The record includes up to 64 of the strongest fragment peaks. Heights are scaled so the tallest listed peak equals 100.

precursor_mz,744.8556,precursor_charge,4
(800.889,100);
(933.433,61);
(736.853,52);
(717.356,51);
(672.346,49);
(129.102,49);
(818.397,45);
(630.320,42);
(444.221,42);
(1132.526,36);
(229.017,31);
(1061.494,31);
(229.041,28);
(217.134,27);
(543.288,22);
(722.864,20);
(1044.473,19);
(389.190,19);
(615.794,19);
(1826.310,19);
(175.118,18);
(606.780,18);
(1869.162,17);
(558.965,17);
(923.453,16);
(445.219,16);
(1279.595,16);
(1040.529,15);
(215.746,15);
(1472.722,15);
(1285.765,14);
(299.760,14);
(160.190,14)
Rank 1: KSEPVKEESSELEQPFAQDTSSVGPDR
Estimated confidence: 0.99
Alternatives: none close
Modifications: none; Molecular formula: C125H198N34O50; Calculated monoisotopic mass: 2975.3996 Da; Precursor error: -2.1 ppm; Matched intensity: 66%; Order taken from the database: K1-E11, G24-D26
Peak identities: 175.118 (y1), 444.221 (y4), 543.288 (y5), 630.320 (y6), 717.356 (y7), 818.397 (y8), 933.433 (y9), 1061.494 (y10), 1132.526 (y11), 1279.595 (y12), 615.794 (b11^2), 672.346 (b12^2), 1472.722 (b13), 736.853 (b13^2), 800.889 (b14^2), 1044.473 (y10-NH3), 606.780 (b11-H2O^2)

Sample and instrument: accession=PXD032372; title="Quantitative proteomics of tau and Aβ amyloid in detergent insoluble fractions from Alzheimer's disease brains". Sample from Homo sapiens. Sample conditions: material: frontal cortex; clinical group: Alzheimer's disease. Digestion of the proteins employed Lys-N. The instrument was Orbitrap Eclipse, and the fragmentation method was HCD.